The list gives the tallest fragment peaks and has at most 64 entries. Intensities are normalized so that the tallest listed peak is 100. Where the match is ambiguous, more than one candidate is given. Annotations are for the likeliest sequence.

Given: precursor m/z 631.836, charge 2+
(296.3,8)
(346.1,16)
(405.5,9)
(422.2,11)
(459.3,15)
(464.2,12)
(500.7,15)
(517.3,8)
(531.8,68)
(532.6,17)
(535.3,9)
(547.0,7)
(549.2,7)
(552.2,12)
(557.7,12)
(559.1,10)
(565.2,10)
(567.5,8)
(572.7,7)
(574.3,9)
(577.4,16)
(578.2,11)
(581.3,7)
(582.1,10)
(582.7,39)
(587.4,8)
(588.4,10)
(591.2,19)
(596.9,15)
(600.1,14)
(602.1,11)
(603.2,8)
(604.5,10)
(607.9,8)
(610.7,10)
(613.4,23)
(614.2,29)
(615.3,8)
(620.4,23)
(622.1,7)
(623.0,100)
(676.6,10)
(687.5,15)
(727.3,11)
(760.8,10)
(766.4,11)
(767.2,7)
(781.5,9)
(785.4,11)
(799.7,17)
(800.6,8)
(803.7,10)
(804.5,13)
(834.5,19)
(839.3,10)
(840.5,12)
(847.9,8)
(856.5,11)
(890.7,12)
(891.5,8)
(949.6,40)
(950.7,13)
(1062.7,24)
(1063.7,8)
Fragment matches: y4 (346.1), y5 +L (459.3), y6 +D (574.3), y7 +L (687.5), y8 +M[+15.9949] (834.5), y9 +D (949.6), y10 +L (1062.7), y10^2 (531.8), y11^2 +T (582.7), b7 (804.5), b3-18 (296.3), p-18^2 (623.0), y9+i (950.7), y10+i (1063.7)
Leading candidate: VTLDM[+15.9949]LDLGAAK, probability 99%
Theoretical neutral mass: 1261.6588 Da
Explained intensity: 41%
Bond coverage: 8 of 11
From protein: ATP synthase F(1) complex subunit delta, mitochondrial (ATP5F1D, P30049)
Protein positions: 120-131
Precursor neutral mass: 1261.657 Da

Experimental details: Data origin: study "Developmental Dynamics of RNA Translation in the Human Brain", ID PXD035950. In terms of species, the sample is from Homo sapiens. Sample details: material: neurons. enzyme=trypsin. Peptides were fragmented with CID and the spectra were recorded on LTQ Orbitrap Velos. Fragment m/z values are accurate only to about 0.5.